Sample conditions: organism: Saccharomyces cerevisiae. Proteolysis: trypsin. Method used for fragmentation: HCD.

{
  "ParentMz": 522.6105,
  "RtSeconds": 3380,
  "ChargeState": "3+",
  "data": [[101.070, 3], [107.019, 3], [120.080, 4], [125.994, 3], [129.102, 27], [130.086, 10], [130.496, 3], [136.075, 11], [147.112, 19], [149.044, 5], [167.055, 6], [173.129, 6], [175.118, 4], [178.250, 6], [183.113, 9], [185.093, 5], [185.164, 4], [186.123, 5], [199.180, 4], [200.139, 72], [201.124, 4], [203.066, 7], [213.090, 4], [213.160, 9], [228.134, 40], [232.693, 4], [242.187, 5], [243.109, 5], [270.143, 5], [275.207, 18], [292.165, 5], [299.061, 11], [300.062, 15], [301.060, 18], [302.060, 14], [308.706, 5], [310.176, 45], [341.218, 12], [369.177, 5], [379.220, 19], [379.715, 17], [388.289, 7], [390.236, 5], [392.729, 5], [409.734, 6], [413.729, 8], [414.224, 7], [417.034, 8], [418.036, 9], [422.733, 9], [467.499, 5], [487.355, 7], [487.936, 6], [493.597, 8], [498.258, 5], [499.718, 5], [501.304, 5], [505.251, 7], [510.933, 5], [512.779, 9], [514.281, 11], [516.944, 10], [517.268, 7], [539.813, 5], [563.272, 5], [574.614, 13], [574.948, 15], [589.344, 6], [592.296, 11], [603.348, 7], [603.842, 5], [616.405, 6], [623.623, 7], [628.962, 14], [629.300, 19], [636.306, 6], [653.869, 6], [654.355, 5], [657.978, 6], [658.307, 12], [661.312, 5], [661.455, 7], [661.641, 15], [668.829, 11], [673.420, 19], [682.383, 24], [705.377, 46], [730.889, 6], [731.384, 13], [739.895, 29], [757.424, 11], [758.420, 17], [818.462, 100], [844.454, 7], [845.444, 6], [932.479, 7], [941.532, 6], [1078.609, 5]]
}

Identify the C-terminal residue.
Lysine, symbol K.

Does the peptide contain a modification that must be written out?
Yes, it bears deamidation on N2.

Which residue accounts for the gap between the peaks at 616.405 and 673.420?
Difference 57.015, in line with glycine (G) (residue mass 57.021).

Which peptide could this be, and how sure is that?
SN(+0.98)GTKFEQGEVIKK [confident, 99%]

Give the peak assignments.
147.112 y_1 | 275.207 y_2 | 388.289 y_3 | 487.355 y_4 | 616.405 y_5 | 308.706 y_5 2+ | 673.420 y_6 | 603.348 y_10 2+ | 653.869 y_11 2+ | 682.383 y_12 2+ | 739.895 y_13 2+ | 493.597 y_13 3+ | 203.066 b_2 | 636.306 b_6 | 129.102 y_1-H2O | 130.086 y_1-NH3 | 392.729 y_7-NH3 2+ | 730.889 y_13-H2O 2+ | 731.384 y_13-NH3 2+ | 516.944 prec-NH3 3+ | 101.070 Q immonium | 120.080 F immonium